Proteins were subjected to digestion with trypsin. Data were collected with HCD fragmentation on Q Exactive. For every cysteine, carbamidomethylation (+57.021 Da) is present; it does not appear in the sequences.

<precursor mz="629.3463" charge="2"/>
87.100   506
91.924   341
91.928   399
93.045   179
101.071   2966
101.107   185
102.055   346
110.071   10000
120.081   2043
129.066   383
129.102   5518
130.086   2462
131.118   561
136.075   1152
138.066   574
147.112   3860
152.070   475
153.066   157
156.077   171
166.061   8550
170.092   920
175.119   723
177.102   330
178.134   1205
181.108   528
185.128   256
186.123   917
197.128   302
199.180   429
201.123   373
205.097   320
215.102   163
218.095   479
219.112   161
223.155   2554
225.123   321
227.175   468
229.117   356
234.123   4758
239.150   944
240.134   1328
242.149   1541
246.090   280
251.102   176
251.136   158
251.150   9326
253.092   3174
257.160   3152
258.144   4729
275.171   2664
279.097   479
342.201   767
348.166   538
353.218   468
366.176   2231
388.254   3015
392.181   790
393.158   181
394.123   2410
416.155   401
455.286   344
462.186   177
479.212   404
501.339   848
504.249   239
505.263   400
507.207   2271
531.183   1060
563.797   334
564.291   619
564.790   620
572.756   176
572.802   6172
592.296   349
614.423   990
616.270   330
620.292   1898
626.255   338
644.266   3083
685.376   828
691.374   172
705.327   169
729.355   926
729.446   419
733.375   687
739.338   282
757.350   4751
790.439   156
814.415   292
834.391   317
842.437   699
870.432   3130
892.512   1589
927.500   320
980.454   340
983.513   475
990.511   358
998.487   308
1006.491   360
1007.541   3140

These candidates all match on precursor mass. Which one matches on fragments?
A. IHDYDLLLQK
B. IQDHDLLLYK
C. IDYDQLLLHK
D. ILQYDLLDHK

A.

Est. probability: 99%
Fragment matches:
110.07,imm. H
251.15,b2
572.80,y9 2+
129.10,y1-H2O
757.35,b6
258.14,y2-NH3
147.11,y1
253.09,HD internal
1007.54,y8
870.43,b7
644.27,b5
388.25,y3
101.07,imm. Q
275.17,y2
223.16,a2
130.09,y1-NH3
394.12,DYD internal
507.21,DYDL internal
366.18,b3
892.51,y7
242.15,LQ internal
136.08,imm. Y
531.18,HDYD internal
614.42,y5
729.36,a6
501.34,y4
392.18,YDL internal
342.20,DLL internal
842.44,a7
564.79,y9-NH3 2+ isotope
564.29,y9-NH3 2+
348.17,b3-H2O
279.10,DY internal
983.51,b8
227.18,LL internal
199.18,LL-CO internal
729.45,y6
416.16,HDY internal
505.26,YDLL internal
201.12,DL-CO internal
990.51,y8-NH3
229.12,DL internal
455.29,DLLL internal
626.26,b5-H2O
563.80,y9-H2O 2+
616.27,a5
739.34,b6-H2O
101.11,imm. K
251.10,DY-CO internal
Further peaks fit a co-eluting peptide: KAGIGTYVIFQETYHR (3+), giving y1 175.12, b3 257.16, b7 691.37, y5 705.33, b8 790.44, y7 980.45